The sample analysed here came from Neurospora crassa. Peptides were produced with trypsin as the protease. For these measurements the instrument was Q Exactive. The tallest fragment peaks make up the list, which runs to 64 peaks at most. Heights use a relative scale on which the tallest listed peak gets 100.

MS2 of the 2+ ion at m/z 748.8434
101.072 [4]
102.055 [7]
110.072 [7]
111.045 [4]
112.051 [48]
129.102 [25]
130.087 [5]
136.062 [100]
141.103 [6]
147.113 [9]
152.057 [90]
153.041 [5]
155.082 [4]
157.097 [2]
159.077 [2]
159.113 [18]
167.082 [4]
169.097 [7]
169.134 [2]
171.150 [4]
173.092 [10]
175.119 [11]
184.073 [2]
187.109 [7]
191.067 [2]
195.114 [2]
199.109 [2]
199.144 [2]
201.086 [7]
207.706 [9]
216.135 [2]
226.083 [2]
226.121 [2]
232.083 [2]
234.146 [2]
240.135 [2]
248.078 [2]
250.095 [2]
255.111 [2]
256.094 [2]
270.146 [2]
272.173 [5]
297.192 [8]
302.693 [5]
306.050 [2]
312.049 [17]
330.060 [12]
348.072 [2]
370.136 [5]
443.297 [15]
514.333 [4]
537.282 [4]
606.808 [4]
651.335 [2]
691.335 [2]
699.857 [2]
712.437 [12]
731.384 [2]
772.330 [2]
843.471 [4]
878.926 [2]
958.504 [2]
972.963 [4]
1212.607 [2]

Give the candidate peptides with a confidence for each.
SVNS[Phospho]ADMPTAPAKK (confidence 0.95)

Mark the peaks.
129.102  y1-H2O
130.087  y1-NH3
147.113  y1
159.113  a2
169.097  b2-H2O
187.109  b2
443.297  y4
514.333  y5
606.808  y12-H3PO4++
699.857  p-H3PO4++
712.437  y7
843.471  y8
958.504  y9
1212.607  y12-H3PO4

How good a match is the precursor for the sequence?
Computed m/z 748.8444, giving -1.3 ppm error.

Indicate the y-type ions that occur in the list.
y1, y4, y5, y7, y8 and y9.